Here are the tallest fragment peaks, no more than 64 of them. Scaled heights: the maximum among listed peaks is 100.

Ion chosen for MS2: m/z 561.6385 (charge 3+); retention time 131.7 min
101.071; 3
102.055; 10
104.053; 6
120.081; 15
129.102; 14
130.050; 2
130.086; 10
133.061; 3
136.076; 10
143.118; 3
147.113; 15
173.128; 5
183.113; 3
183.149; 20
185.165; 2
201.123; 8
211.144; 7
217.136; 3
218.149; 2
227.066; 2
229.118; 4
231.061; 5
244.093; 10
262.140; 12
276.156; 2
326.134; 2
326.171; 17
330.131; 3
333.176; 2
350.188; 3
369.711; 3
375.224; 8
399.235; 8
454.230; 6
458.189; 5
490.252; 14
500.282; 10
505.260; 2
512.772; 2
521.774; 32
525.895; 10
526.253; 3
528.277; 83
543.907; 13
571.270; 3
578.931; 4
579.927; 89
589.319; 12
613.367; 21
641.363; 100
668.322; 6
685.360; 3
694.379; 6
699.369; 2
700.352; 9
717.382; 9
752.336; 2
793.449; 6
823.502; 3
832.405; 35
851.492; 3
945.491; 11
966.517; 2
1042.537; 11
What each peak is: 147.11 -> y1 +K | 262.14 -> y2 +D | 375.22 -> y3 +I | 490.25 -> y4 +D | 589.32 -> y5 +V | 717.38 -> y6 +Q | 832.41 -> y7 +D | 945.49 -> y8 +L | 1042.54 -> y9 +P | 521.77 -> y9^2 | 399.24 -> b3 +RIE | 528.28 -> b4 +E | 641.36 -> b5 +I | 369.71 -> b6^2 +P | 851.49 -> b7 +L | 966.52 -> b8 +D | 129.10 -> y1-H2O | 130.09 -> y1-NH3 | 699.37 -> y6-H2O | 700.35 -> y6-NH3 | 350.19 -> y6-H2O^2 | 512.77 -> y9-H2O^2 | 500.28 -> a4 | 613.37 -> a5 | 823.50 -> a7 | 183.15 -> internal-IP-CO | 201.12 -> internal-LD-CO | 211.14 -> internal-IP | 229.12 -> internal-LD | 244.09 -> internal-DQ | 326.17 -> internal-PLD | 454.23 -> internal-PLDQ | 458.19 -> internal-DQVD | 668.32 -> internal-PLDQVD | 101.07 -> imm Q | 102.06 -> imm E
Candidate: RIEEIPLDQVDIDK
ID confidence: firm, 99%
Competing matches: none
Mass error: +3.0 ppm
Bonds covered: 11 of 13
Protein match: Ubiquitin carboxyl-terminal hydrolase 7 (USP7, Q93009)
Location: 971-984
Taxon: Homo sapiens
Measured neutral mass: 1681.894 Da
Order not fixed by the main ion series: R1-E3

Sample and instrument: organism=Homo sapiens. The sample: material: colorectal tissue, microdissected cells (FFPE); clinical group: cancer. Fragmentation was done with HCD.